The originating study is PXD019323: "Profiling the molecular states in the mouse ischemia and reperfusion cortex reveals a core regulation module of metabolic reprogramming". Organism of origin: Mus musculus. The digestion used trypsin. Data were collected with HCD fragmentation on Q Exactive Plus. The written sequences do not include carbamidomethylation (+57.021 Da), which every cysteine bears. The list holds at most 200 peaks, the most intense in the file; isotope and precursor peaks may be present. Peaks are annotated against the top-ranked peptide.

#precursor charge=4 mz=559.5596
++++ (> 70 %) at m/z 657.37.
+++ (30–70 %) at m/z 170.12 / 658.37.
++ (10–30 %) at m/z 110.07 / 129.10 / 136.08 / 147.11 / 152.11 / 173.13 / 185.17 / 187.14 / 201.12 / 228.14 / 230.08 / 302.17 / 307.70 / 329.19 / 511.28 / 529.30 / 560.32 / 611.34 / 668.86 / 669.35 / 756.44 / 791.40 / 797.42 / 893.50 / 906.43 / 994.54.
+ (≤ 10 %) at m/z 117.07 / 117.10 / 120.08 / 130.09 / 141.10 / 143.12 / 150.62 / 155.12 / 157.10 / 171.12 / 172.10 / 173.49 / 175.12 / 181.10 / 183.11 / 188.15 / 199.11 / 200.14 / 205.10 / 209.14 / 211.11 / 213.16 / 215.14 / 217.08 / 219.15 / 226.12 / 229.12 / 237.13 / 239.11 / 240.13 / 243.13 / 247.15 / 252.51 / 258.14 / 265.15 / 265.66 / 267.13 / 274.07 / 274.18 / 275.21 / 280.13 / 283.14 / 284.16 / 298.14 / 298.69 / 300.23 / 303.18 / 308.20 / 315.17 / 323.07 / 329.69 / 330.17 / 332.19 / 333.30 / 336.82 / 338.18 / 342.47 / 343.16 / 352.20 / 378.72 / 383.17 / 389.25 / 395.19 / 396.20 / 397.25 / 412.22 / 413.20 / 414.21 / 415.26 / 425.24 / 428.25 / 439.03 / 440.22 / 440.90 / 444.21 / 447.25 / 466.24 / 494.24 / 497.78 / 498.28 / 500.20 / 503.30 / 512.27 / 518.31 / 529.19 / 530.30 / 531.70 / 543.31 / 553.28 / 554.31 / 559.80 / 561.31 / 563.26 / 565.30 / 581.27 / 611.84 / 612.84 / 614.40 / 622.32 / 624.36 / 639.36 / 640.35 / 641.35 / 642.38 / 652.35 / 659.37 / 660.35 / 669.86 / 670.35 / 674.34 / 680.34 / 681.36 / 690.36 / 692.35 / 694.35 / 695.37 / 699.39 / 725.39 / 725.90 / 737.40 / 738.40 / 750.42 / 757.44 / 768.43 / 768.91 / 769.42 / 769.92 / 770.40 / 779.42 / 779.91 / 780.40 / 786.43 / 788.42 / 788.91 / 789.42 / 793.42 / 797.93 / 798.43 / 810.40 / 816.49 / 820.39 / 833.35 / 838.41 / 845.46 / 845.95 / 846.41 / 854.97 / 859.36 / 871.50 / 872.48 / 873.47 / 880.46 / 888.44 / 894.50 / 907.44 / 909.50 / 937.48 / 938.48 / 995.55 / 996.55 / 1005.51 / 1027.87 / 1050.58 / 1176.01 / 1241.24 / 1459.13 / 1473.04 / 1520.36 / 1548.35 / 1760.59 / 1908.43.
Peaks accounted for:
ion	m/z
immonium H	110.07
y1-H2O	129.10
y1-NH3	130.09
y1	147.11
internal SL-CO	173.13
internal SL-H2O	183.11
internal IT-CO	187.14
internal IT-CO M+1	188.15
a2	200.14
internal SL	201.12
internal HV-CO	209.14
b2-NH3	211.11
internal IT	215.14
b2	228.14
internal LD	229.12
internal DN	230.08
internal HV	237.13
internal TH	239.11
internal IGS-H2O	240.13
internal IGS	258.14
b4++	265.15
b4++ M+1	265.66
internal SK[+86.0368]-CO	274.18
y2	275.21
b3-NH3	298.14
internal SK[+86.0368]	302.17
internal SK[+86.0368] M+1	303.18
b3	315.17
y7++	329.19
y7++ M+1	329.69
y10+++	332.19
internal THV	338.18
internal LDN	343.16
internal ITH	352.20
y8++	378.72
internal PGGGN	383.17
y3	389.25
internal SK[+86.0368]I-H2O	397.25
internal SK[+86.0368]I	415.26
y9++	447.25
internal NITH	466.24
y10++	497.78
y10++ M+1	498.28
y5	503.30
b4	529.30
b4 M+1	530.30
y11++	554.31
y12++	611.34
y12++ M+1	611.84
b5-H2O	624.36
y7-NH3	640.35
y7-NH3 M+1	641.35
b5	642.38
y7	657.37
y7 M+1	658.37
y7 M+2	659.37
y13-NH3++	660.35
y13++	668.86
y13++ M+1	669.35
y13++ M+2	669.86
b6	699.39
y14++	725.39
y14++ M+1	725.90
y8	756.44
y8 M+1	757.44
b7-H2O	768.43
y15++	768.91
b7-NH3	769.42
b7	786.43
y16-H2O++	788.42
y16++	797.42
y17-NH3++	845.46
y9	893.50
y9 M+1	894.50
y10	994.54
y10 M+1	995.55
y10 M+2	996.55
Suggested sequence: VQSK[+86.0368]IGSLDNITHVPGGGNKK
Conf.: 0.90
Chemical formula: C96H163N29O32
Precursor mass error: +3.3 ppm
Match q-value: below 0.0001
Protein match: Microtubule-associated protein tau (Mapt, P10637)
Neutral mass: 2234.209 Da